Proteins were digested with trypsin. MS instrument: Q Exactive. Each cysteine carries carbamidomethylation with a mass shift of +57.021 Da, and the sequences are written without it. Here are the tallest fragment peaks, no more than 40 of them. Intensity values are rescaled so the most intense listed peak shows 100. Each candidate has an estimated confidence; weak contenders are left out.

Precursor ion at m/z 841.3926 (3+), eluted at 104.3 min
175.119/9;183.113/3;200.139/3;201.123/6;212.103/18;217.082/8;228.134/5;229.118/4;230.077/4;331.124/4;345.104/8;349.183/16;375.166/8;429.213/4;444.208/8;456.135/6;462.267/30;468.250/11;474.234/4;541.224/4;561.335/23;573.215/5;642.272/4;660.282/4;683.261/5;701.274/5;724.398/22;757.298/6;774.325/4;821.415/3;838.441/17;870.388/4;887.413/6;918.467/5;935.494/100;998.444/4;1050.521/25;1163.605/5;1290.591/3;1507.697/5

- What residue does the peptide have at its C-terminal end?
  Arginine [R].

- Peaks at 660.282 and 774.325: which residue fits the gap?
  The peaks are 114.043 apart, matching asparagine (N) with residue mass 114.043.

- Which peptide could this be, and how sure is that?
  TDLNSENLQGGDDLDPNYVLSSR (prob. 0.99)

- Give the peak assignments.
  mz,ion
175.12,y1
183.11,internal LS-H2O
200.14,internal LN-CO
201.12,internal LS
212.10,internal PN
217.08,b2
228.13,internal LN
229.12,internal DL
230.08,internal GGD
331.12,internal NSE
345.10,internal GGDD
349.18,y3
375.17,internal PNY
444.21,b4
462.27,y4
468.25,y8++
474.23,internal PNYV
561.34,y5
642.27,b6-H2O
660.28,b6
724.40,y6
757.30,b7-NH3
774.33,b7
821.42,y7-NH3
838.44,y7
870.39,b8-NH3
887.41,b8
918.47,y8-NH3
935.49,y8
998.44,b9-NH3
1050.52,y9
1163.61,y10
1507.70,y14

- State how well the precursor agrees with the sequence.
  Referenced to the computed m/z of 841.3929, the error is -0.3 ppm.

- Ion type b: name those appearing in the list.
  b2, b4, b6, b7 and b8.

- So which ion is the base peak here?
  m/z 935.494 is y8: the last 8 residues (PNYVLSSR), charge 1+.

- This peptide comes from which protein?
  creatine kinase (LOC127368380, A0A8P4KK16), residues 108 to 130.